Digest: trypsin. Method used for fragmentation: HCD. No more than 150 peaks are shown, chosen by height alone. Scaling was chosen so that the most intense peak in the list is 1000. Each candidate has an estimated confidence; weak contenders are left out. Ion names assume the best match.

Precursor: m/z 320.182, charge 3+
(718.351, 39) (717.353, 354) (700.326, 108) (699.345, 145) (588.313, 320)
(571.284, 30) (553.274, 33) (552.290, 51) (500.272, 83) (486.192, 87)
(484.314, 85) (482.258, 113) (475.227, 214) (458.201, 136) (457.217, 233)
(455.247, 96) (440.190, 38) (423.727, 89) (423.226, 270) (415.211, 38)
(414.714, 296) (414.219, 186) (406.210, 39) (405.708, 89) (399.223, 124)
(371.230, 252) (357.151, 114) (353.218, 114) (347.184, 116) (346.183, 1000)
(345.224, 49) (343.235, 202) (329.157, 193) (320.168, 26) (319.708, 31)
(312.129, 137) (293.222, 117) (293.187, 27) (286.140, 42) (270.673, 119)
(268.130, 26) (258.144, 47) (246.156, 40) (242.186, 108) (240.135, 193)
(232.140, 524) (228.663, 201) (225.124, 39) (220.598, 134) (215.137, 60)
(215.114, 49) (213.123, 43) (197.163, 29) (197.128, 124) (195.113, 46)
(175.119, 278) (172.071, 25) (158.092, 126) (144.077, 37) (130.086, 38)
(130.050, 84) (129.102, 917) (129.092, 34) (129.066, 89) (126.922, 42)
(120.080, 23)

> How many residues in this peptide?
Its length is 8 residues.

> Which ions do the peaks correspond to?
internal NG-CO at 144.077, y1-NH3 at 158.092, internal NG at 172.071, y1 at 175.119, y2-NH3 at 215.114, y2 at 232.140, internal KE-H2O at 240.135, b2 at 242.186, internal KE at 258.144, y3-NH3 at 329.157, a3 at 343.235, y3 at 346.183, y3 13C at 347.184, b3-H2O at 353.218, b3 at 371.230, y7-H2O 2+ at 414.219, y7-NH3 2+ at 414.714, y7 2+ at 423.226, y7 2+ 13C at 423.727, y4-H2O at 457.217, y4-NH3 at 458.201, y4 at 475.227, b4 at 484.314, internal KELE at 500.272, y5-NH3 at 571.284, y5 at 588.313, y6-H2O at 699.345, y6-NH3 at 700.326, y6 at 717.353, y6 13C at 718.351

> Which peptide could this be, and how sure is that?
LKELENGR (confidence 99%)

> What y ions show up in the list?
y1, y2, y3, y4, y5, y6 and y7.

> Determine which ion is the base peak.
The peak at m/z 346.183 is the ion y3, which here means the last 3 residues (NGR), charge 1+.